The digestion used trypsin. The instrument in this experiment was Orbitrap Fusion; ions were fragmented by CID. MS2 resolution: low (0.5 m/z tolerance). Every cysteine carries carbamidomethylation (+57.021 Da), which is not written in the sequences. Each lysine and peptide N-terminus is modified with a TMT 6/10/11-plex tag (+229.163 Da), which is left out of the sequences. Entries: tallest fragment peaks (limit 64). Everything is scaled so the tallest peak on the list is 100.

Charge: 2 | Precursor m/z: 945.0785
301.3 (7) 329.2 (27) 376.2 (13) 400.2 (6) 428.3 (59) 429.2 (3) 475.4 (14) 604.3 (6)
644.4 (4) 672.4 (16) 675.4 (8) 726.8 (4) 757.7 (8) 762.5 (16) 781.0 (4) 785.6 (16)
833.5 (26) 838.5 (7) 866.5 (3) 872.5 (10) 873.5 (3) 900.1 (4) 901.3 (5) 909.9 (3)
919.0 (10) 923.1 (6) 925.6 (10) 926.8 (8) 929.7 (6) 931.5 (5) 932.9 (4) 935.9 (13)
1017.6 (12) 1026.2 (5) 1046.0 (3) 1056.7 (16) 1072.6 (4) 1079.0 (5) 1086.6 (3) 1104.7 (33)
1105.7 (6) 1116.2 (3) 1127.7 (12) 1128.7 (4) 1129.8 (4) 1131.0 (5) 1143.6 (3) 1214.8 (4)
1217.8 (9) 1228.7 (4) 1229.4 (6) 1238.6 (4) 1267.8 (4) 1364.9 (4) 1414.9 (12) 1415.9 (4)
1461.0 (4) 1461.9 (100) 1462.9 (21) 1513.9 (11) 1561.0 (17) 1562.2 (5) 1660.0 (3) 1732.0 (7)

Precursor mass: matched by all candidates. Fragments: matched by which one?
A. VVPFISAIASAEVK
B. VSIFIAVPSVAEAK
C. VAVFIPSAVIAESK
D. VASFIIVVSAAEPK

Chosen: A (VVPFISAIASAEVK).

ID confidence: 0.99
Interpreted peaks:
- 301.3: a1
- 329.2: b1
- 376.2: y1
- 400.2: a2
- 428.3: b2
- 429.2: b2 isotope
- 475.4: y2
- 604.3: y3
- 644.4: a4
- 672.4: b4
- 675.4: y4
- 762.5: y5
- 781.0: y13++
- 785.6: b5
- 833.5: y6
- 872.5: b6
- 873.5: b6 isotope
- 925.6: b7-H2O
- 926.8: b7-H2O isotope
- 929.7: y7-NH3
- 935.9: p-H2O++
- 1017.6: y8
- 1056.7: b8
- 1086.6: y9-H2O
- 1104.7: y9
- 1105.7: y9 isotope
- 1127.7: b9
- 1128.7: b9 isotope
- 1214.8: b10
- 1217.8: y10
- 1267.8: b11-H2O
- 1364.9: y11
- 1414.9: b12
- 1415.9: b12 isotope
- 1461.9: y12
- 1462.9: y12 isotope
- 1513.9: b13
- 1561.0: y13